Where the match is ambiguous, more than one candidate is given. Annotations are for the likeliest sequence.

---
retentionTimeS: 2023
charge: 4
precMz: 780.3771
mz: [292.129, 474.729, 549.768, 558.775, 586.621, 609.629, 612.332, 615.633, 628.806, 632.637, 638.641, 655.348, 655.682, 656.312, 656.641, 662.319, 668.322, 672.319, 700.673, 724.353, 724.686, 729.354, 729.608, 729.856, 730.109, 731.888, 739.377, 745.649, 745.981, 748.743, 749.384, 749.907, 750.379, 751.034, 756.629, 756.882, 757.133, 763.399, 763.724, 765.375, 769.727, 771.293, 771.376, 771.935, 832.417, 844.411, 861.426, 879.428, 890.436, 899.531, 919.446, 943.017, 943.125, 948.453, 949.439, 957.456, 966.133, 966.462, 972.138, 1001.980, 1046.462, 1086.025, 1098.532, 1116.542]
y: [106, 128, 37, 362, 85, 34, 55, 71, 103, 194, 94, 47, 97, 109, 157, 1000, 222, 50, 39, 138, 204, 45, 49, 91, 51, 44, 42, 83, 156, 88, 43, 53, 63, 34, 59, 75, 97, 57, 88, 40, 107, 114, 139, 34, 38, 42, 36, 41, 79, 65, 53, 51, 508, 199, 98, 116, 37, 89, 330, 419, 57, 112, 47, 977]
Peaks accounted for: y2 +SW at 292.129 | y9 at 948.453 | y9^2 at 474.729 | y11 +PA at 1116.542 | y11^2 at 558.775 | b17^2 at 879.428 | b17^3 at 586.621 | b18^3 +S at 615.633 | b19^2 +S at 966.462 | b20^2 +A at 1001.980 | b20^3 at 668.322 | b21^3 +P at 700.673 | b22^2 +A at 1086.025 | b22^3 at 724.353 | b25^3 +PAR at 832.417 | b26^3 +S at 861.426 | b27^3 +S at 890.436 | b28^3 +S at 919.446 | b29^3 +A at 943.125 | b30^3 +S at 972.138 | y11-H2O at 1098.532 | y11-H2O^2 at 549.768 | y13-H2O^2 at 628.806 | y14-H2O^2 at 672.319 | b19-H2O^2 at 957.456 | b22^3 iso1 at 724.686
ID: RQELESLRNGNGSSSAASSAPAPARSSSASW 0.90
Modifications: none | Formula: C126H204N44O49 | Calculated mass: 3117.4824 Da | Precursor mass error: -1.0 ppm | Share of listed intensity explained: 55% | Backbone bonds with an ion: 12 of 30 | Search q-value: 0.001 | Order not fixed by the main ion series: R1-A17, P23-R25

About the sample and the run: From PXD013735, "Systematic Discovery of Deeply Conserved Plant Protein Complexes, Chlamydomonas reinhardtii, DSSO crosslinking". The sample analysed here came from Chlamydomonas reinhardtii. Sample conditions: run type: fraction series; strain: UTEX 90; material: whole-cell native extract; treatment: DSSO crosslinking (0.5 mM, 1 hour); extract: size exclusion chromatography fraction of native extract; fraction: SEC fraction 6. Proteolytic enzyme: chymotrypsin. For these measurements the instrument was Orbitrap Fusion Lumos and fragmentation was done by CID.